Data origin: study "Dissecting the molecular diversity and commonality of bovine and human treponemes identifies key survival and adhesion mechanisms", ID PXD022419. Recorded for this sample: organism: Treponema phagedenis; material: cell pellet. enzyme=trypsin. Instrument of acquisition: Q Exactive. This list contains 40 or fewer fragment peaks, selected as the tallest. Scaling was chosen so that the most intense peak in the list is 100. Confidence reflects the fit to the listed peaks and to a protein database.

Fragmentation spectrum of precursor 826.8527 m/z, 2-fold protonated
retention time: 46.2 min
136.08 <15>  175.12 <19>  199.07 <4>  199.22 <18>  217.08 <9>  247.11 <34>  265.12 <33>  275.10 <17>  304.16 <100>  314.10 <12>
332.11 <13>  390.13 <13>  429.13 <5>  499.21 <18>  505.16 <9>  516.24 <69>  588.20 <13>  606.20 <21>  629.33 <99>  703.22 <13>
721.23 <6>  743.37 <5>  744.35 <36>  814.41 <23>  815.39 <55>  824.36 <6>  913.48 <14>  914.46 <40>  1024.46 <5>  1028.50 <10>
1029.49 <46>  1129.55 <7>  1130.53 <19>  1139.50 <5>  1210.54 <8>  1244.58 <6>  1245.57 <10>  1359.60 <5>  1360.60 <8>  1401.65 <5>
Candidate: EYDDTDVAN[Deamidated]LPDER
Match confidence: 0.98
Theoretical neutral mass: 1651.6849 Da; Explained intensity: 79%; Bond coverage: 11 of 13; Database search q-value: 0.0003; Neutral mass: 1651.691 Da
Assignments: 136.08 immonium Y, 175.12 y1, 199.07 internal-DT-H2O, 217.08 internal-DT, 265.12 a2, 275.10 b2-H2O, 304.16 y2, 314.10 internal-DDT-H2O, 332.11 internal-DDT, 390.13 b3-H2O, 499.21 y4-NH3, 505.16 b4-H2O, 516.24 y4, 606.20 b5-H2O, 629.33 y5, 721.23 b6-H2O, 744.35 y6, 815.39 y7, 914.46 y8, 1029.49 y9, 1130.53 y10, 1245.57 y11, 1360.60 y12